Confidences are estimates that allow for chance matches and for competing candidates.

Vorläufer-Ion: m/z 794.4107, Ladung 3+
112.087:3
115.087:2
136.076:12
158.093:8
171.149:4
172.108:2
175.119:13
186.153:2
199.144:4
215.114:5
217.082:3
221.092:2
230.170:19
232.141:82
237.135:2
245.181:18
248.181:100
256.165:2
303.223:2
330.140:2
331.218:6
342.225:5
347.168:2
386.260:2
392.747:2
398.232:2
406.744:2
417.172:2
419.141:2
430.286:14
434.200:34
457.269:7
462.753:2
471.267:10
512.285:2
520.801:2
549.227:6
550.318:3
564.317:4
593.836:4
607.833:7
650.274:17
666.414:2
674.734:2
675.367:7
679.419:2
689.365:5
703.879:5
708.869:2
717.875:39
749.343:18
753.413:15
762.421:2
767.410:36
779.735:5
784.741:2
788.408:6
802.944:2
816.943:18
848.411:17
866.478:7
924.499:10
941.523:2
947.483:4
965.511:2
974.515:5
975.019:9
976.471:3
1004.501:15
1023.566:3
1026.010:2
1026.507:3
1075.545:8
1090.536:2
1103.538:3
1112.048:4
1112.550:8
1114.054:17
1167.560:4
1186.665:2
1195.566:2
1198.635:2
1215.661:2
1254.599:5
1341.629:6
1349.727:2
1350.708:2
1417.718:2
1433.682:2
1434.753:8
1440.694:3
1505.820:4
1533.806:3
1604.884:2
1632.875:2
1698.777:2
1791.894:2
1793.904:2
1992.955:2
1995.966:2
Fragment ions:
mz,ion
175.119,y1 +R
232.141,y2 +G
347.168,y3 +D
434.200,y4 +S
549.227,y5 +D
650.274,y6 +T
749.343,y7 +V
848.411,y8 +V
947.483,y9 +V
1004.501,y10 +G
1167.560,y11 +Y
1254.599,y12 +S
1341.629,y13 +S
1440.694,y14 +V
1698.777,y16 +EE
976.471,y18++ +PR
1026.010,y19++ +V
331.218,b1 +[TMT6plex]-T
430.286,b2 +V
342.225,b4++ +PR
406.744,b5++ +E
941.523,b6 +E
471.267,b6++
520.801,b7++ +V
564.317,b8++ +S
607.833,b9++ +S
689.365,b10++ +Y
1434.753,b11 +G
717.875,b11++
1533.806,b12 +V
767.410,b12++
1632.875,b13 +V
816.943,b13++
866.478,b14++ +V
974.515,b16++ +TD
1075.545,b18++ +SD
158.093,y1-NH3
215.114,y2-NH3
330.140,y3-NH3
417.172,y4-NH3
666.414,b4-NH3
398.232,b5-NH3++
924.499,b6-NH3
462.753,b6-NH3++
1023.566,b7-NH3
512.285,b7-NH3++
1417.718,b11-NH3
708.869,b11-H2O++
965.511,b16-H2O++
303.223,a1
1505.820,a12
1604.884,a13
788.408,precursor-H2O+++
171.149,int. VV-CO
199.144,int. VV
217.082,int. TD
221.092,int. YG
256.165,int. GVV
419.141,int. TDSD
112.087,R-NH3 immonium
136.076,Y immonium
230.170,tag ion
975.019,b16++ isotope
1026.507,y19++ isotope
Best match: [TMT6plex]-TVPREEVSSYGVVVTDSDGR
Confidence: high
Runners-up: none close
Formula: C98[13C]4H166N27[15N]O37
Calculated monoisotopic mass: 2380.2073 Da
Precursor error: +1.2 ppm
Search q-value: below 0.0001
Taxon: Synechococcus elongatus
Order taken from the database: P3-R4

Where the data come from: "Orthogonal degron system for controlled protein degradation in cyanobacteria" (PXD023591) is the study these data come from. The sample is from Synechococcus elongatus PCC 7942 = FACHB-805. Digested with trypsin.